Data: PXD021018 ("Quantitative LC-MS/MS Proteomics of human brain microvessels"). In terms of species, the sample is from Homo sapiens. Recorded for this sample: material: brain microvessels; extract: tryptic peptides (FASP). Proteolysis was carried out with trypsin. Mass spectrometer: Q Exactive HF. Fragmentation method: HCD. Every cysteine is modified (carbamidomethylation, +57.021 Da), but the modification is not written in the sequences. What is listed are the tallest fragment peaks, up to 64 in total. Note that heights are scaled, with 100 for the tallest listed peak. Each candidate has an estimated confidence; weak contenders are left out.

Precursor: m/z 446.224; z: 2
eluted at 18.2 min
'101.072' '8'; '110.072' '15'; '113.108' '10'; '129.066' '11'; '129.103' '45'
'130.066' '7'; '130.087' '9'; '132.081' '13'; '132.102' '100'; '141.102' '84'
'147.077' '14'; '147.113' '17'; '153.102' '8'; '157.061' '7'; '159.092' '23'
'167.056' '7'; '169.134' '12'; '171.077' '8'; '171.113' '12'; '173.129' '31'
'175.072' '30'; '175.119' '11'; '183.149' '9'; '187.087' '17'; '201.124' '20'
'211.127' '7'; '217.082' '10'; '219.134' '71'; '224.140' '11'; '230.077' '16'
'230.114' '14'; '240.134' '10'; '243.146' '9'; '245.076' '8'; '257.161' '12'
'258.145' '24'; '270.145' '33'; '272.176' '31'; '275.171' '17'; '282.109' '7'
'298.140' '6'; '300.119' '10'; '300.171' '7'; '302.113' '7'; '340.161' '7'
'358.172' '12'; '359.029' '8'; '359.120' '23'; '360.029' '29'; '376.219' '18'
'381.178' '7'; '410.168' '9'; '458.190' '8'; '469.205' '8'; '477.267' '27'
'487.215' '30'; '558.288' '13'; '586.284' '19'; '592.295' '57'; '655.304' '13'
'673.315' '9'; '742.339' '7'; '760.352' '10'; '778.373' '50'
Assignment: KNDEVSSL
Confidence: firm, 99%
Formula: C36H62N10O16 | Calculated monoisotopic mass: 890.4345 Da | Intensity explained: 30% | Bonds covered: 6 of 7 | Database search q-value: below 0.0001 | Protein: Excitatory amino acid transporter 2 (SLC1A2, P43004) | Organism: Homo sapiens | Observed mass: 890.433 Da | Order taken from the database: K1-N2
Peaks accounted for: 132.102 [y1]; 201.124 [y2-H2O]; 219.134 [y2]; 243.146 [b2]; 340.161 [b3-H2O]; 358.172 [b3]; 359.120 [int(NDE)]; 458.190 [int(NDEV)]; 469.205 [b4-H2O]; 487.215 [b4]; 558.288 [a5]; 586.284 [b5]; 655.304 [b6-H2O]; 673.315 [b6]; 742.339 [b7-H2O]; 760.352 [b7]